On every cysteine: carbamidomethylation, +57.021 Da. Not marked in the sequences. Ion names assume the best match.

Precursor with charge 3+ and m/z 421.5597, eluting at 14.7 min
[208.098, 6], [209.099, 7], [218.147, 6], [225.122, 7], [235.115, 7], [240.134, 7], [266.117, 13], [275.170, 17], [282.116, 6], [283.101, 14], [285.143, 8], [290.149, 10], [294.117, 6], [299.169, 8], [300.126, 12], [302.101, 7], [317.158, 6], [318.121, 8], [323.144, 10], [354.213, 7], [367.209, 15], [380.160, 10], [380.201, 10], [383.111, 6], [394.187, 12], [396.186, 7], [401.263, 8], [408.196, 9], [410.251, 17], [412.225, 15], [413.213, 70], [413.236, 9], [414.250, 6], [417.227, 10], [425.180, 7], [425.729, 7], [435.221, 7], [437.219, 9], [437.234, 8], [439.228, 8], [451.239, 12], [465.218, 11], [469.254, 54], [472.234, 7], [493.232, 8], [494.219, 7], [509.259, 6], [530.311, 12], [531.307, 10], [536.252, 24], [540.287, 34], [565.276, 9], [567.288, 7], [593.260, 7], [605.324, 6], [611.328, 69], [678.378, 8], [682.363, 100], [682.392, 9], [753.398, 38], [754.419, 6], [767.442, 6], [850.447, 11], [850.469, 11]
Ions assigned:
218.147,y2 +AK
275.170,y3 +G
412.225,y4 +H
469.254,y5 +G
540.287,y6 +A
611.328,y7 +A
682.363,y8 +A
753.398,y9 +A
850.447,y10 +P
425.729,y10^2
299.169,b3 +LQG
413.213,b4 +N
225.122,b2-NH3
396.186,b4-NH3
493.232,b5-NH3
240.134,int(PAA)
323.144,int(AGHG)
439.228,int(PAAAAG)
Call: LQGNPAAAAGHGAK (confidence 99%)
Molecular formula: C53H87N19O17
Error: +3.6 ppm
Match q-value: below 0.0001
From protein: Spermidine/putrescine transport system permease protein potC (CCNA_03236, A0A0H3CED6)
Residues: 275-288
Taxon: Caulobacter vibrioides
Observed mass: 1261.657 Da
Order not fixed by the main ion series: L1-G3, A13-K14

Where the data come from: The sample material stems from Caulobacter vibrioides NA1000. Sample conditions: strain: NA1000; material: whole cells. Proteins were digested with trypsin. Spectrometer: timsTOF Pro.